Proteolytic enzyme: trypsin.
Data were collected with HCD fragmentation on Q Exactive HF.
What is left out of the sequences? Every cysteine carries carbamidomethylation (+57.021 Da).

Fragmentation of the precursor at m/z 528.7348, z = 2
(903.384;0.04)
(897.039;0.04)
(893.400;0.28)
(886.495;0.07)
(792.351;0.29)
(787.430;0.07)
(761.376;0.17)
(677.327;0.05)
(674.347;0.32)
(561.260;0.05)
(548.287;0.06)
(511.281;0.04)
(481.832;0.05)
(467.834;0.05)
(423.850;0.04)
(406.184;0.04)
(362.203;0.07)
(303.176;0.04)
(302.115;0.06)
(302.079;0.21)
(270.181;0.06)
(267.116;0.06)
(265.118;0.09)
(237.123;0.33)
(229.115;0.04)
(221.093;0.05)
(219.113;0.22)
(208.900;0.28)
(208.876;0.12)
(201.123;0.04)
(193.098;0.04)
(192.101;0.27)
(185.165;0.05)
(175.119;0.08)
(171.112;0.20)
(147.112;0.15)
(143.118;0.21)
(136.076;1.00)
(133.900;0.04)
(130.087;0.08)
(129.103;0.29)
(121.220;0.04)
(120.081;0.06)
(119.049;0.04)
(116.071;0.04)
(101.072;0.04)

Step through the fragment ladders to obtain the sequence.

The precursor sits at m/z 528.7348 with charge 2+, so the neutral mass is 1055.455 Da.

The y ions, taken from the C-terminus, build up from water plus a proton (19.018):
y1 147.112: +128.094 = K
y3 362.203: +215.091 = a gap consistent with N + T, or Q + S
y4 548.287: +186.084 = W
y5 677.327: +129.040 = E
y6 792.351: +115.024 = D
y7 893.400: +101.049 = T
From the last y ion to the intact peptide (MH+): 163.06 = Y

Sequence with mass gaps: YTDEW<215.091>K.

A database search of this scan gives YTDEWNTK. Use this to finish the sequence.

215.091: NT, 215.091 by calculation
The whole peptide comes to 1055.456 Da, against 1055.455 measured.

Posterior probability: 0.99
Assigned peaks: y1 (147.11); y3 (362.20); y4 (548.29); y5 (677.33); y6 (792.35); y7 (893.40); b2 (265.12); y1-H2O (129.10); y1-NH3 (130.09); a2 (237.12); imm(Y) (136.08)